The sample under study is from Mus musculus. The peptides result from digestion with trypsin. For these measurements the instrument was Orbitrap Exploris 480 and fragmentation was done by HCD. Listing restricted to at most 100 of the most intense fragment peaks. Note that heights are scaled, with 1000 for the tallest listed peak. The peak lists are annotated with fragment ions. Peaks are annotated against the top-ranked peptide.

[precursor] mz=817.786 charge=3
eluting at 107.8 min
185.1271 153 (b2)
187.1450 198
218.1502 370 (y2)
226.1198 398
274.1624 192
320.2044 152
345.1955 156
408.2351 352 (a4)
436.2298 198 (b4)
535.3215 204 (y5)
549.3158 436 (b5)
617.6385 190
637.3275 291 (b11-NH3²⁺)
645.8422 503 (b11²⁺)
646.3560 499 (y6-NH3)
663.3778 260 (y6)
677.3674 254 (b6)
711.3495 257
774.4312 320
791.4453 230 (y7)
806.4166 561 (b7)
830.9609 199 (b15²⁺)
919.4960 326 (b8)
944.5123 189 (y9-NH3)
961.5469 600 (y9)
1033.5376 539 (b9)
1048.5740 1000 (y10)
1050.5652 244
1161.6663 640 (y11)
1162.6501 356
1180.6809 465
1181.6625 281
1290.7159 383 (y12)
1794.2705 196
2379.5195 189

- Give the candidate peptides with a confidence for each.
  IANHLQELNKELSGIQQGFLAK
Match confidence: 0.99

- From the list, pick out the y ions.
  y2, y5, y6, y7, y9, y10, y11 and y12.

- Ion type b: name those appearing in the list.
  b2, b4, b5, b6, b7, b8, b9, b11 and b15.